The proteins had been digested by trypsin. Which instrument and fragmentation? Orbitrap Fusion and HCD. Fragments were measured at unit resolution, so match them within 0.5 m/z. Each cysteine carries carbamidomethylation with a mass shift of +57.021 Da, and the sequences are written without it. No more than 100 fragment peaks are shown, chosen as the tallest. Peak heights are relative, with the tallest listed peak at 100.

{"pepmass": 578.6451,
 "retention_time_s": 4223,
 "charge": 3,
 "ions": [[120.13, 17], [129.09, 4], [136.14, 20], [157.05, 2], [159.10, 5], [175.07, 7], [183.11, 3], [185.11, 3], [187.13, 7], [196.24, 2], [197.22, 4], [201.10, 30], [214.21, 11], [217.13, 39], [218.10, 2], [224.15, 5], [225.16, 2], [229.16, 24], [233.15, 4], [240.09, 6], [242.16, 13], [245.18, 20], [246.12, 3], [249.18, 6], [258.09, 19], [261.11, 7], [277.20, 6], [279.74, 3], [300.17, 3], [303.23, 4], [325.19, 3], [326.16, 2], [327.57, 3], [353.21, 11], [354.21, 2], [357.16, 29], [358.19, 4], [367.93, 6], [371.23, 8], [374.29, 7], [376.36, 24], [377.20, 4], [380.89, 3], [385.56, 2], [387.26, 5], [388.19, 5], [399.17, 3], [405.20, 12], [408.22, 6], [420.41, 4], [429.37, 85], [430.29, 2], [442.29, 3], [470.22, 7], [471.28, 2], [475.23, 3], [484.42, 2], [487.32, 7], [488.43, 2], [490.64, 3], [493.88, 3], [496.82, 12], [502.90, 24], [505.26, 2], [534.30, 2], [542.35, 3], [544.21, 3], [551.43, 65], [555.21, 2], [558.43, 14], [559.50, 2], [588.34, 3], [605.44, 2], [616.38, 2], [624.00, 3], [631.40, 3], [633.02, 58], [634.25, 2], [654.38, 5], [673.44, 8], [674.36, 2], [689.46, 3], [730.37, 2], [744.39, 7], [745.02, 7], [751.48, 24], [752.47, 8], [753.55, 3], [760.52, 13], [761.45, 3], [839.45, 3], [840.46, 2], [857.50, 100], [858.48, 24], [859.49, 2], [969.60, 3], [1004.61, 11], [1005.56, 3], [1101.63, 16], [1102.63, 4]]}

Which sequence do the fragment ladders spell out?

Precursor m/z = 578.6451, charge = 3+, neutral mass = 1732.913 Da.

y series, C-terminal end first, starting from the mass of water plus a proton (19.018):
y1 175.07: +156.05 = R
y2 303.23: +128.16 = K/Q
y3 374.29: +71.06 = A
y4 487.32: +113.03 = L/I
y5 558.43: +71.11 = A
y6 673.44: +115.01 = D
y7 760.52: +87.08 = S
y8 857.50: +96.98 = P
y9 1004.61: +147.11 = F
y10 1101.63: +97.02 = P
Between the last y ion and the whole peptide (MH+): 632.29 = a gap, left open

Beginning at a proton (1.007), read the b ions from the N-terminus:
b2 229.16: +228.15 = perhaps D + L/I, or E + V, or M + P, or N + N (order unknown)
b3 357.16: +128.00 = K/Q
b4 470.22: +113.06 = L/I
b6 730.37: +260.15 = perhaps E + M, or F + L/I, or L/I + M(+15.99), or P + Y (order unknown)

The complement of y 1101.63 lies 163.08 from b 470.22: Y

That gives [gap 228.15](K/Q)LYPFPSDALA(K/Q)R; these steps do not settle the rest. L stands for leucine or isoleucine, which have the same mass.

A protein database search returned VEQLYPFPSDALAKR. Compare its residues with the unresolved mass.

The gap of 228.15 is VE, calculated 228.111.
The whole peptide comes to 1732.915 Da, against 1732.913 measured.

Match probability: 0.99
Ions assigned: 120.13 = imm. F | 136.14 = imm. Y | 175.07 = y1 | 201.10 = a2 | 229.16 = b2 | 303.23 = y2 | 357.16 = b3 | 358.19 = b3 iso1 | 374.29 = y3 | 380.89 = y7 2+ | 429.37 = y8 2+ | 470.22 = b4 | 471.28 = b4 iso1 | 487.32 = y4 | 488.43 = y4 iso1 | 502.90 = y9 2+ or y13 3+ | 551.43 = y10 2+ | 558.43 = y5 | 559.50 = y5 iso1 | 633.02 = y11 2+ | 673.44 = y6 | 674.36 = y6 iso1 | 689.46 = y12 2+ | 730.37 = b6 | 760.52 = y7 | 761.45 = y7 iso1 | 857.50 = y8 | 858.48 = y8 iso1 | 1004.61 = y9 | 1005.56 = y9 iso1 | 1101.63 = y10 | 1102.63 = y10 iso1